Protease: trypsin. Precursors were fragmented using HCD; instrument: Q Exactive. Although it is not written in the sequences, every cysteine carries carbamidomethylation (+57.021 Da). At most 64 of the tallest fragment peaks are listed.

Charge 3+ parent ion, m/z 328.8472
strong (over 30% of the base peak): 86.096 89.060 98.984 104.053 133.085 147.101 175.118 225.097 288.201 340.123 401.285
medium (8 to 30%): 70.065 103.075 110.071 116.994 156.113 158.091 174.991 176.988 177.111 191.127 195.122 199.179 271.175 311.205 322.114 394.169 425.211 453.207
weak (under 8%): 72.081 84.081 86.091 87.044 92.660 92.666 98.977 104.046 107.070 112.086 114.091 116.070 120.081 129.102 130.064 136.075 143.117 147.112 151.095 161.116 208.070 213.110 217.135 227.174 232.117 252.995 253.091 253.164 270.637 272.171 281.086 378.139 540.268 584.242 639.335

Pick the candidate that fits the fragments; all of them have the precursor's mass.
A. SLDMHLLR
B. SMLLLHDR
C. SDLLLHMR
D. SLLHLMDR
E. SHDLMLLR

Option: E; peptide: SHDLMLLR. Match counts for b and y ions: 4 for A, 1 for B, 1 for C, 1 for D and 7 for E.

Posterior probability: 99%
Annotated peaks: 86.096 [imm L/I]; 340.123 [b3+]; 175.118 [y1+]; 401.285 [y3+]; 288.201 [y2+]; 104.053 [imm M]; 225.097 [b2+]; 453.207 [b4+]; 110.071 [imm H]; 271.175 [y2-NH3+]; 199.179 [internal-LL-CO]; 425.211 [a4+]; 322.114 [b3-H2O+]; 158.091 [y1-NH3+]; 253.091 [internal-HD]; 227.174 [internal-LL]; 112.086 [imm R-NH3]; 584.242 [b5+]; 104.046 [b2-H2O++]